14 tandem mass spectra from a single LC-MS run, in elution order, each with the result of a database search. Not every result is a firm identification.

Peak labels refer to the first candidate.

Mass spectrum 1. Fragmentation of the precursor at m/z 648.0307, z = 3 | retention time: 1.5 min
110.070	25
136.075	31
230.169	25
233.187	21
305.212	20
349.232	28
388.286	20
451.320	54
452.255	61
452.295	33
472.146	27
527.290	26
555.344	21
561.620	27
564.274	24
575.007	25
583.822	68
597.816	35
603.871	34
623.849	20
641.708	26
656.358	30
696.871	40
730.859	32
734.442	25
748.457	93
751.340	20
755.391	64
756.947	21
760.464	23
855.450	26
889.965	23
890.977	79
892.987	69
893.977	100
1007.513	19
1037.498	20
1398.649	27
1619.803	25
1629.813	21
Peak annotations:
110.07: H immonium
305.21: intact tag
451.32: y1
597.82: b4^2
748.46: y4
Ranking:
  (+304.21)-C(+57.02)C(+57.02)K(+304.21)HPEAK(+304.21), 90%
Modified residues: a TMTpro tag on the N-terminus, carbamidomethylation on C1, carbamidomethylation on C2, a TMTpro tag on K3 and a TMTpro tag on K8 | Molecular formula: C65[13C]21H143N17[15N]6O22S2

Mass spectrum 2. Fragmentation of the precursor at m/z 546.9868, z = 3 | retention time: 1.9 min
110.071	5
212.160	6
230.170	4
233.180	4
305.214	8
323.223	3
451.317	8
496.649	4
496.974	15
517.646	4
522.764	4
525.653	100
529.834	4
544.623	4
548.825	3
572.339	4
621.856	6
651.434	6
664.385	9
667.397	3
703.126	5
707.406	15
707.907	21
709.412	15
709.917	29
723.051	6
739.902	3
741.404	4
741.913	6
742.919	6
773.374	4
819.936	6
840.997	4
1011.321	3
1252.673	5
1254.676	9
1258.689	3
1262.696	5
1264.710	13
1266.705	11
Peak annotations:
305.21: intact tag
451.32: y1
525.65: parent-64^3
529.83: y7^2
651.43: y3
709.41: a3
Ranking:
  (+304.21)-M(+15.99)ERPGPSLK(+304.21), 70%
  another sequence or form, 30%

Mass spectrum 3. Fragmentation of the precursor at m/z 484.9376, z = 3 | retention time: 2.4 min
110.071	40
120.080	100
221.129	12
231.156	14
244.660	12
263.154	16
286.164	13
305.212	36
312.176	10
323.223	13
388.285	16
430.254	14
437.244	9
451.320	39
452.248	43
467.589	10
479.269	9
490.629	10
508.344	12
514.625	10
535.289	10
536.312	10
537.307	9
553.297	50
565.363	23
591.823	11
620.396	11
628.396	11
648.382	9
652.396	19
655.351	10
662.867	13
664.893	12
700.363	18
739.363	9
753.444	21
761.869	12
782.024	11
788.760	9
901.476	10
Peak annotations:
120.08: F immonium
305.21: intact tag
451.32: y1
452.25: b1
479.27: parent-17^3
535.29: b2-18
553.30: b2
565.36: y2
652.40: y3
700.36: b3
753.44: y4
Ranking:
  (+304.21)-M(+15.99)TFTSNK(+304.21), 99%
Modified residues: a TMTpro tag on the N-terminus, oxidation on M1 and a TMTpro tag on K7 | Molecular formula: C51[13C]14H107N11[15N]4O19S

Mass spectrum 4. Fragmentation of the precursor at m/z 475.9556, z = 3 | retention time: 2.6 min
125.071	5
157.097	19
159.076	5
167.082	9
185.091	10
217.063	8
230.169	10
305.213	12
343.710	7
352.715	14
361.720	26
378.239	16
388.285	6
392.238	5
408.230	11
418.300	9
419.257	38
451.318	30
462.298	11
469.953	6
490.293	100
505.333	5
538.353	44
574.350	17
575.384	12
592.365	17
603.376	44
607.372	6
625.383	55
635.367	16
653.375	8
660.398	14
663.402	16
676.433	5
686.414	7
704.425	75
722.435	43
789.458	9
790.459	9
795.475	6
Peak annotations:
157.10: internal-PS-28
167.08: internal-PS-18
185.09: internal-PS
305.21: intact tag
352.72: y4-18^2
361.72: y4^2
419.26: b1
451.32: y1
462.30: a2
469.95: parent-18^3
490.29: b2
538.35: y2
575.38: a3
603.38: b3
607.37: y3-18
625.38: y3
676.43: a4
686.41: b4-18
704.43: b4
722.44: y4
Ranking:
  (+304.21)-NALTPSSK(+304.21), 99%
Modified residues: a TMTpro tag on the N-terminus and a TMTpro tag on K8 | Molecular formula: C50[13C]14H110N12[15N]4O19

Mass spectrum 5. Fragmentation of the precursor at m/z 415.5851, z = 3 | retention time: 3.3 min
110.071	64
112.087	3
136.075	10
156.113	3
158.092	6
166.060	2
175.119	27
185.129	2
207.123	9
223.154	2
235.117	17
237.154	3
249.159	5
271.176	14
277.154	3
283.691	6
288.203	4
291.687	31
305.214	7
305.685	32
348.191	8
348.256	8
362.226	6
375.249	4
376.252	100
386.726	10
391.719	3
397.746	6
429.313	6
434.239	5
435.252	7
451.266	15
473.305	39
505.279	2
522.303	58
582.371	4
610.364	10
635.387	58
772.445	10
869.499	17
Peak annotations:
110.07: H immonium
112.09: R-17 immonium
136.08: Y immonium
158.09: y1-17
175.12: y1
185.13: internal-LA
207.12: internal-PH-28
235.12: internal-PH
249.16: internal-YL-28
271.18: y2-17
277.15: internal-YL
288.20: y2
305.21: intact tag
305.69: b3^2
348.19: internal-LAY
348.26: a1
362.23: b4^2
376.25: b1
386.73: y6^2
397.75: b5^2
434.24: y3-17
435.25: y7^2
451.27: y3
473.31: b2
505.28: y4-17
522.30: y4
582.37: a3
610.36: b3
635.39: y5
772.45: y6
869.50: y7
Ranking:
  (+304.21)-APHLAYLR, 99%
Modified residues: a TMTpro tag on the N-terminus | Molecular formula: C52[13C]7H94N14[15N]2O13

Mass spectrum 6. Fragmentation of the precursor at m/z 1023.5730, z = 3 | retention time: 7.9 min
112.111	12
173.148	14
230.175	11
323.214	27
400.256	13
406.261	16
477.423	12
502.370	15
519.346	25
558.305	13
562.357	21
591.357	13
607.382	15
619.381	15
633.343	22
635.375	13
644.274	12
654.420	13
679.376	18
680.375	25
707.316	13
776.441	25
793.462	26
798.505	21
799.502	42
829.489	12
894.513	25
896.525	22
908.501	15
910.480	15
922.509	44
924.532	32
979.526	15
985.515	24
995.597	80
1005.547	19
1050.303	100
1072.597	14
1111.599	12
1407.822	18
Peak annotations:
323.21: y3^2
400.26: y5^2
591.36: y9^2
619.38: b3
799.50: y5
829.49: y14^2
896.53: b6-18
1072.60: b8
Ranking:
  (+304.21)-NLSPTPASPNQGPPPQVPVSPGPPK(+304.21), 90%
Modified residues: a TMTpro tag on the N-terminus and a TMTpro tag on K25 | Molecular formula: C126[13C]14H224N32[15N]4O40

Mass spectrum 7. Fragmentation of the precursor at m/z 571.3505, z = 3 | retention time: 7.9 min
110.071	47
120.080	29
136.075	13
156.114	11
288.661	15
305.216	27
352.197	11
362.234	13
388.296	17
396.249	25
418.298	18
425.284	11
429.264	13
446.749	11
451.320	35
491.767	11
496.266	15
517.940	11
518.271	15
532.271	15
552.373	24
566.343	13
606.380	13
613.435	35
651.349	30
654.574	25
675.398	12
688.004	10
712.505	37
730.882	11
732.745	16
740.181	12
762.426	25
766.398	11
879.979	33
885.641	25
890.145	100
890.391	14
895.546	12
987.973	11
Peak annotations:
110.07: H immonium
362.23: b1
425.28: y7^2
491.77: b7-18^2
613.44: y5
712.51: y6
762.43: b5
Ranking:
  (+304.21)-GIASETHVVLILR, 90%
Modified residues: a TMTpro tag on the N-terminus | Molecular formula: C71[13C]7H135N19[15N]2O21

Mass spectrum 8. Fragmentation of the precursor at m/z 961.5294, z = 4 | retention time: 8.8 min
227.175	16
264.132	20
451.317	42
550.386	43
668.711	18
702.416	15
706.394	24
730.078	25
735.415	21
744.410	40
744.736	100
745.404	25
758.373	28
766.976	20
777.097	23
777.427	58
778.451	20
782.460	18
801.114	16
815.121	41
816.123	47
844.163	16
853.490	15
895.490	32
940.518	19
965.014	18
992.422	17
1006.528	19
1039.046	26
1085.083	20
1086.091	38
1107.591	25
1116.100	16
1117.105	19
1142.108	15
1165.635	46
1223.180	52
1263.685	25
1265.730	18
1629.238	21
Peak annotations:
451.32: y1
550.39: y2
706.39: b10^3
744.41: b11^3
766.98: b5^2
777.43: b12^3
815.12: b13^3
895.49: y5
1107.59: b11-17^2
1116.10: b11^2
1165.64: b12^2
Ranking:
  (+304.21)-K(+304.21)TDFK(+304.21)PEDENNVLIQYTNAC(+57.02)VK(+304.21), 90%
Modified residues: a TMTpro tag on the N-terminus, a TMTpro tag on K1, a TMTpro tag on K5, carbamidomethylation on C20 and a TMTpro tag on K22 | Molecular formula: C146[13C]28H280N34[15N]8O51S

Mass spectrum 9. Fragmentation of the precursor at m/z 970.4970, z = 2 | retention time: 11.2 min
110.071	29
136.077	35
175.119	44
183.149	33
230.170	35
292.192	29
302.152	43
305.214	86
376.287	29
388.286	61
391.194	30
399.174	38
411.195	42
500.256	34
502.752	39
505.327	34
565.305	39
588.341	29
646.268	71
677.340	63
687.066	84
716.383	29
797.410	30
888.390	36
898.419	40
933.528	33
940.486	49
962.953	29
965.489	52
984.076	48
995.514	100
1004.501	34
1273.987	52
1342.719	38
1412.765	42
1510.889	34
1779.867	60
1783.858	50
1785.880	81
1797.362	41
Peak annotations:
136.08: Y immonium
175.12: y1
305.21: intact tag
505.33: b2
565.31: y4
Ranking:
  (+304.21)-LSYYDGMIQLNYR, 90%
Modified residues: a TMTpro tag on the N-terminus | Molecular formula: C82[13C]7H135N19[15N]2O25S

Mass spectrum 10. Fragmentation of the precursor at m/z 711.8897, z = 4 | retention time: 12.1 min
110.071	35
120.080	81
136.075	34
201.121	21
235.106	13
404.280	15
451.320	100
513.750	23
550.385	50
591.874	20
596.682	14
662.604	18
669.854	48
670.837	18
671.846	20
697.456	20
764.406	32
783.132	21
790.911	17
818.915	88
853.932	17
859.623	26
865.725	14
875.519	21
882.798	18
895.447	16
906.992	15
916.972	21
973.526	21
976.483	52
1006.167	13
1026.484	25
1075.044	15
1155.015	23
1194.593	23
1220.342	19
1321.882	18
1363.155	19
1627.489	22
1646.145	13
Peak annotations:
110.07: H immonium
120.08: F immonium
136.08: Y immonium
201.12: internal-SL
235.11: internal-AY
451.32: y1
550.39: y2
669.85: b9^2
697.46: y3
818.92: b13^2
916.97: b15^2
973.53: b6
Ranking:
  (+304.21)-TIAYGYIHDPSGGPVSLDFVK(+304.21), 90%
Modified residues: a TMTpro tag on the N-terminus and a TMTpro tag on K21 | Molecular formula: C120[13C]14H204N26[15N]4O37

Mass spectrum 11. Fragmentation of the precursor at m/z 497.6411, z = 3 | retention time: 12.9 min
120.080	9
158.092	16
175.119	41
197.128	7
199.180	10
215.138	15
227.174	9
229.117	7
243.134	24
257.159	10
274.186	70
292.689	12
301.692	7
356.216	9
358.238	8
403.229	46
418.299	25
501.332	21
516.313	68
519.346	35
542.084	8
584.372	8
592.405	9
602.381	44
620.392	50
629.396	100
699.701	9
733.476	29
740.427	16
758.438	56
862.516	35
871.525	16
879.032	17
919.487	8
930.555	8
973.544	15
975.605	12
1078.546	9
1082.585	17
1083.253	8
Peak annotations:
158.09: y1-17
175.12: y1
197.13: internal-TL-18
199.18: internal-LL-28
215.14: internal-TL
227.17: internal-LL
229.12: internal-EV
243.13: internal-LE
257.16: y2-17
274.19: y2
356.22: internal-LEL
403.23: y3
418.30: b1
501.33: b2-18
516.31: y4
519.35: b2
602.38: b3-18
620.39: b3
629.40: y5
733.48: b4
740.43: y6-18
758.44: y6
862.52: b5
871.53: y7
975.61: b6
Ranking:
  (+304.21)-LTTLELLEVR, 99%
Modified residues: a TMTpro tag on the N-terminus | Molecular formula: C61[13C]7H120N14[15N]2O20

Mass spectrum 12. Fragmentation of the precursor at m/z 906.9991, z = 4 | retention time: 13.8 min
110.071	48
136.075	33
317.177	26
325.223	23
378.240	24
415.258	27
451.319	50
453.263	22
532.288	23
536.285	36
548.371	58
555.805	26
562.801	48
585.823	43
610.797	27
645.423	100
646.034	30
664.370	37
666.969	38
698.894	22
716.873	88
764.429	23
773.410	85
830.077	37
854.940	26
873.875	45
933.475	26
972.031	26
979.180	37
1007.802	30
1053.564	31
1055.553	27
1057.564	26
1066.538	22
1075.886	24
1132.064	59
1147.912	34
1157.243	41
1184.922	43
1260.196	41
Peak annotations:
110.07: H immonium
136.08: Y immonium
451.32: y1
536.29: b7^2
548.37: y2
585.82: b8^2
645.42: y3
716.87: b10^2
773.41: b11^2
854.94: b12^2
1053.56: b7-18
Ranking:
  (+304.21)-TIHSEQAVFDIYYPTEQVTIQVLPPK(+304.21), 90%
Modified residues: a TMTpro tag on the N-terminus and a TMTpro tag on K26 | Molecular formula: C156[13C]14H264N34[15N]4O48

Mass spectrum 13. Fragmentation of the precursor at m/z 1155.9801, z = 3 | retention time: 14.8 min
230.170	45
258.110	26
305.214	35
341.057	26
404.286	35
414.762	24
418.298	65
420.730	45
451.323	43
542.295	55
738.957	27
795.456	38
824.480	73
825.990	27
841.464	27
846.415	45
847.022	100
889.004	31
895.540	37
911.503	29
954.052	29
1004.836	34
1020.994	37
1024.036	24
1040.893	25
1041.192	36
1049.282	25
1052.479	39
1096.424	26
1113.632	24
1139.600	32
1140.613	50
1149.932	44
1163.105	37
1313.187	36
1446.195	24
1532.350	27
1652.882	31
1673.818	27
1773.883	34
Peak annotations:
305.21: intact tag
404.29: b1
451.32: y1
824.48: y4
847.02: b10^2
895.54: b11^2
1773.88: y12
Ranking:
  (+304.21)-VLSVDESIIK(+304.21)PEQEFFTAPFEK(+304.21), 60%
  another sequence or form, 40%

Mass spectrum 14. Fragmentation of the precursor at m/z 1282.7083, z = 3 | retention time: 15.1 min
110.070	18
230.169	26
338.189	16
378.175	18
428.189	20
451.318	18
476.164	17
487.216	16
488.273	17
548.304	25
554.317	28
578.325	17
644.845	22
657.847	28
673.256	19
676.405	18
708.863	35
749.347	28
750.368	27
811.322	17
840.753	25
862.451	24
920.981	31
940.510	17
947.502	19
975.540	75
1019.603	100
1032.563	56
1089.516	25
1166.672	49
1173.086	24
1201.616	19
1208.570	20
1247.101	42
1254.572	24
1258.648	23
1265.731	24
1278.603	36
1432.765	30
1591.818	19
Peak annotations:
451.32: y1
548.30: b2
862.45: b5
975.54: b6
1019.60: y7
1032.56: b7
1166.67: y8
1258.65: b9
1265.73: y9
Ranking:
  (+304.21)-QDSNLIGPEGGVLSSTVVPQVQAVFPEGALTK(+304.21), 90%
Modified residues: a TMTpro tag on the N-terminus and a TMTpro tag on K32 | Molecular formula: C159[13C]14H283N39[15N]4O54

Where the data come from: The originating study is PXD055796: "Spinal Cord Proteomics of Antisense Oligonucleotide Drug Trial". The biological source of the sample is Homo sapiens. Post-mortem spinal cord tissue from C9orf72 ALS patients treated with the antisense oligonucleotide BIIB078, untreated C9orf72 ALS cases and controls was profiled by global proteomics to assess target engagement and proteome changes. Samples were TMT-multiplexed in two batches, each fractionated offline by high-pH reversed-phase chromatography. Recorded for this sample: run type: fraction series; material: spinal cord tissue; extract: high-pH reversed-phase peptide fraction; fraction: 05. Protease: trypsin. Instrument = Orbitrap Astral; fragmentation = HCD.